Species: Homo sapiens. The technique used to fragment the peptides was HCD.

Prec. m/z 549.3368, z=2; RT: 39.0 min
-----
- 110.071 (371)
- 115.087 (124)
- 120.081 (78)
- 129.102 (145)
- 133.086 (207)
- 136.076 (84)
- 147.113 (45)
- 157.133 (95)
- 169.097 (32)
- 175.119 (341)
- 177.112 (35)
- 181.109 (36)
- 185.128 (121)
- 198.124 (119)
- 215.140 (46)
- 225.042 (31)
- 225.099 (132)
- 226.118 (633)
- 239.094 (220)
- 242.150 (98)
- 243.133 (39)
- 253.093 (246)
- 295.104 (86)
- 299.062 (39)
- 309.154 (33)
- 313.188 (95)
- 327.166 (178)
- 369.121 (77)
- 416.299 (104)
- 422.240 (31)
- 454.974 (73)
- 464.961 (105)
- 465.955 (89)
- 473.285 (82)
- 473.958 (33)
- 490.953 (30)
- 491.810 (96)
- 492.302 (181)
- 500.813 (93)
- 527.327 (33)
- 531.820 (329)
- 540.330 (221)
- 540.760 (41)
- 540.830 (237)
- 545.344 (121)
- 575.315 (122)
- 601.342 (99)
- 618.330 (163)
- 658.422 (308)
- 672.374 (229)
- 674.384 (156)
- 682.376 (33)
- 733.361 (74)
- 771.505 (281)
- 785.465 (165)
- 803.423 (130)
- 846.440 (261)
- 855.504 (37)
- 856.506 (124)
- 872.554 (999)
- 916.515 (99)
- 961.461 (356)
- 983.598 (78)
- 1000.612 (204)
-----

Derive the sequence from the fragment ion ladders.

The neutral mass of the precursor (m/z 549.3368, 2+) is 1096.659 Da.

y ions in order from the C-terminus, measured from water plus a proton (19.018):
y1 175.119: +156.101 = R
y3 416.299: +241.180 = a gap consistent with K + L/I
y4 545.344: +129.045 = E
y5 658.422: +113.078 = L/I
y6 771.505: +113.083 = L/I
y7 872.554: +101.049 = T
y8 1000.612: +128.058 = Q
Subtracting the last y ion from MH+: 97.05 = P

From a start of one proton (1.007), the b ions read from the N-terminal end:
b2 226.118: +225.111 = a gap consistent with P + Q
b3 327.166: +101.048 = T
b 682.376: +355.210 = unidentified residues
How far from the last b ion to MH+ minus water? 397.28 = unidentified residues

Combined: PQTLLE[241.180 Da]R. These steps give only the mass of each gap. I and L are not distinguished.

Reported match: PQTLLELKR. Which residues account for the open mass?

LK accounts for the 241.180 gap (calc. 241.179).
Whole peptide: calculated 1096.660 Da, measured 1096.659.

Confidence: 99%
Assignments:
175.119  y1
198.124  a2
215.140  int. TL
226.118  b2
243.133  int. LE
309.154  b3-H2O
327.166  b3
416.299  y3
422.240  b4-H2O
491.810  y8-H2O(2+)
492.302  y8-NH3(2+)
500.813  y8(2+)
527.327  y4-H2O
540.330  precursor-H2O(2+)
540.830  precursor-H2O(2+) iso1
545.344  y4
658.422  y5
682.376  b6
771.505  y6
872.554  y7
1000.612  y8